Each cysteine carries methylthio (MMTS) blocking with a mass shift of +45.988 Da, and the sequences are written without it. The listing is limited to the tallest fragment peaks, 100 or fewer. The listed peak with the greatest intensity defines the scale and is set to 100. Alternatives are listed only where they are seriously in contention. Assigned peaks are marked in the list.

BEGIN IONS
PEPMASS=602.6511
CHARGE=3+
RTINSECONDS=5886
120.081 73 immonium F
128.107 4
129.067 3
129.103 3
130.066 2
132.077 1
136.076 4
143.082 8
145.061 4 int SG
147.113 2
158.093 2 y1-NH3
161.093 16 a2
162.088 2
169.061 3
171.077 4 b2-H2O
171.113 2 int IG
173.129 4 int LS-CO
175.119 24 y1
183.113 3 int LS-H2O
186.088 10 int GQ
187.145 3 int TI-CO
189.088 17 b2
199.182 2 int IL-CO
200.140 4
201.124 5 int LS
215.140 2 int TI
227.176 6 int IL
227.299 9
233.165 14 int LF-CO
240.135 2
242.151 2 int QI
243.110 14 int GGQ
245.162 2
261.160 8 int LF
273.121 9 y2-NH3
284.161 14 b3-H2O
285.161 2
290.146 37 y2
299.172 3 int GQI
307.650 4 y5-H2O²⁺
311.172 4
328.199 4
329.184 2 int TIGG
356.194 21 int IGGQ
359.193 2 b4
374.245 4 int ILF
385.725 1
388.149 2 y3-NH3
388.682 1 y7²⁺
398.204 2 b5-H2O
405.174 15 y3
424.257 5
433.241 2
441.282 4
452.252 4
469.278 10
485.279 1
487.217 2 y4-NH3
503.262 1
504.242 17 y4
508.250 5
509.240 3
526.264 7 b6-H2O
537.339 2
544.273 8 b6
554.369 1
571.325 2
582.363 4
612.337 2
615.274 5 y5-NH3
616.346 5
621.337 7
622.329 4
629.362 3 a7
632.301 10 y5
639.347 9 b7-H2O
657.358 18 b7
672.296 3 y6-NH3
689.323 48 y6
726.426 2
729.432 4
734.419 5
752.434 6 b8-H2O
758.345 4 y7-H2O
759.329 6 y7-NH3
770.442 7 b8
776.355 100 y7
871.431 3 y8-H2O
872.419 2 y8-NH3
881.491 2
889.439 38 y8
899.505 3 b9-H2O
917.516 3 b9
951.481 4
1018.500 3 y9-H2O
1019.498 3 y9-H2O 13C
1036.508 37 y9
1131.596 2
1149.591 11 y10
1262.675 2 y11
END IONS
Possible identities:
1. STIGGQILFLSGQVDDR | 0.99
Mods: none | Elemental formula: C78H128N22O27 | Calculated monoisotopic mass: 1804.9319 Da | Explained intensity: 83% | Bond coverage: 13 of 16 | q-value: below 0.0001

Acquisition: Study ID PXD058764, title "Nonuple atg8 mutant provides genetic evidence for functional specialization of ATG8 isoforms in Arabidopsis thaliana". The sample derives from Arabidopsis thaliana. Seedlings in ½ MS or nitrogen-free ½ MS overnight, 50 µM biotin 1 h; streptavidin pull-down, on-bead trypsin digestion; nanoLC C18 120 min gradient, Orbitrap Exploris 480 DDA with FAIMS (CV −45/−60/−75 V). Sample details: strain: Col-0; material: seedlings, 7-day-old; extract: streptavidin pull-down of biotinylated proteins, on-bead trypsin digest. The peptides result from digestion with trypsin. Instrument used: Orbitrap Exploris 480. Fragmentation used: HCD.